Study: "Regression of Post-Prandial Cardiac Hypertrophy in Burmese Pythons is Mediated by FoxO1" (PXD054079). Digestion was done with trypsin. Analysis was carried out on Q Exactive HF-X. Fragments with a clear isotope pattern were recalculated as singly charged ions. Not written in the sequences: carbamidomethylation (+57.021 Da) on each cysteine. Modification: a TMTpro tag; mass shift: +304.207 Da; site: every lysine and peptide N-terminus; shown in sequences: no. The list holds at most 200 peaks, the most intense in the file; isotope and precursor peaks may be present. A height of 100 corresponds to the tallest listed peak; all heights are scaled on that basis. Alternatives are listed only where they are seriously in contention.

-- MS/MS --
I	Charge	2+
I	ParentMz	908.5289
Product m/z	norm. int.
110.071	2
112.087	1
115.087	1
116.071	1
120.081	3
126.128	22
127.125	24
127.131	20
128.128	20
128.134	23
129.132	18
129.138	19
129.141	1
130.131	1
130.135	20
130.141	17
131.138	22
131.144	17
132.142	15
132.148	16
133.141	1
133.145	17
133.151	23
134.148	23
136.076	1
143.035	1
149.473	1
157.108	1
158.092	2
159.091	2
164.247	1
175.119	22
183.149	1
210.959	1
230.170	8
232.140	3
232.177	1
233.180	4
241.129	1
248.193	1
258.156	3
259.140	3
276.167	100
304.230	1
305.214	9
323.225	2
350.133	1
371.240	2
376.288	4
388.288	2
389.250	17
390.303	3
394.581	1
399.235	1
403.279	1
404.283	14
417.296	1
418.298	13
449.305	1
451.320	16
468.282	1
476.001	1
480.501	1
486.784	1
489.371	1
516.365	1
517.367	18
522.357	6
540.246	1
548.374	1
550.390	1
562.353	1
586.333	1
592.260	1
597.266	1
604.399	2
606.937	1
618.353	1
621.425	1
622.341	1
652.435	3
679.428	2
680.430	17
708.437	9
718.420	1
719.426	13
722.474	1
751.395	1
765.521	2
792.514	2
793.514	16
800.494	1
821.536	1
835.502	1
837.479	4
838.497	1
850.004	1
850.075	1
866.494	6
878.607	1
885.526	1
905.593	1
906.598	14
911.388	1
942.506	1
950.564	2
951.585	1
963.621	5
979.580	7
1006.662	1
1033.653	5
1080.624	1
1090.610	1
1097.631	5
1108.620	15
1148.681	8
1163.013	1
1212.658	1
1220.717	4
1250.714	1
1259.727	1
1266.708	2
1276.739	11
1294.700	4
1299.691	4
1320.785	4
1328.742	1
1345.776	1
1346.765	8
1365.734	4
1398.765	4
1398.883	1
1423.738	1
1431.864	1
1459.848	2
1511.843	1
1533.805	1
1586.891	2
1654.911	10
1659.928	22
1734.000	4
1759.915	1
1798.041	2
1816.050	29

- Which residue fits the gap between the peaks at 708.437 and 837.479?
  The spacing of 129.042 matches glutamate (E), whose residue mass is 129.043.

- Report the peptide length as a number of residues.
  It has 10 residues.

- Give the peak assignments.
  451.320: y1 +K
522.357: y2 +A
708.437: y3 +W
837.479: y4 +E
950.564: y5 +L
1097.631: y6 +F
1212.658: y7 +D
1299.691: y8 +S
1398.765: y9 +V
418.298: b1 +L
517.367: b2 +V
604.399: b3 +S
719.426: b4 +D
866.494: b5 +F
979.580: b6 +L
1108.620: b7 +E
1294.700: b8 +W
1365.734: b9 +A
1090.610: b7-H2O
390.303: a1
489.371: a2
838.497: a5
951.585: a6
1080.624: a7
1266.708: a8
1816.050: parent
350.133: SDF internal
120.081: F immonium
159.091: W immonium
305.214: whole tag
126.128: tag reporter
127.125: tag reporter
127.131: tag reporter
128.128: tag reporter
128.134: tag reporter
129.132: tag reporter
129.138: tag reporter
129.141: tag reporter
130.131: tag reporter
130.135: tag reporter
130.141: tag reporter
131.138: tag reporter
131.144: tag reporter
132.142: tag reporter
132.148: tag reporter
133.141: tag reporter
133.145: tag reporter
133.151: tag reporter
134.148: tag reporter

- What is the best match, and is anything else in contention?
  LVSDFLEWAK
Posterior probability: 0.99